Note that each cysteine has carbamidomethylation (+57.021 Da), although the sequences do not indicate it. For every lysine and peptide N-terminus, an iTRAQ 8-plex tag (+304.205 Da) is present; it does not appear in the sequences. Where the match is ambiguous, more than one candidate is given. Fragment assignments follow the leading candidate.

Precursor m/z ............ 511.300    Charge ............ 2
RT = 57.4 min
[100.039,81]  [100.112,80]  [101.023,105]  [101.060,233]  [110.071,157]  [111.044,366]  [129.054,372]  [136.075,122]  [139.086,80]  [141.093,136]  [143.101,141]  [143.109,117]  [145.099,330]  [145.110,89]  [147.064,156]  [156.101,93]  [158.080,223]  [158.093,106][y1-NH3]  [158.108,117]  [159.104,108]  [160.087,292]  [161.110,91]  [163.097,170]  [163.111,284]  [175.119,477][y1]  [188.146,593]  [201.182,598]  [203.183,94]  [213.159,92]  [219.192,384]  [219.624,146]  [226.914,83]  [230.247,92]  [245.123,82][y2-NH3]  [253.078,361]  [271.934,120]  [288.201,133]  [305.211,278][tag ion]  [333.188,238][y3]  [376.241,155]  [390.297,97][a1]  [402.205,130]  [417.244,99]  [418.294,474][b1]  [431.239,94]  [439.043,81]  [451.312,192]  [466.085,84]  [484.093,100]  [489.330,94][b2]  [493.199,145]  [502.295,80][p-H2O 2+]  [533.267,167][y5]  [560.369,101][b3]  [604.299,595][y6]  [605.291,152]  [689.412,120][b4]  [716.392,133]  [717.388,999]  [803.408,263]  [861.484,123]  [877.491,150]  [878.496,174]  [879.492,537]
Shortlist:
- IAAEASR - 0.90
Mods: only the fixed ones
Chemical formula: C36[13C]7H76N13[15N]O14
Intensity explained: 22%
Cleavages seen: 5 of 6
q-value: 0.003
Measured neutral mass: 1020.585 Da

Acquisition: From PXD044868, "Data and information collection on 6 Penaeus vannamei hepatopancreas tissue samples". This one is from Penaeus vannamei. Protein cleavage by trypsin. Mass spectrometer: Q Exactive HF.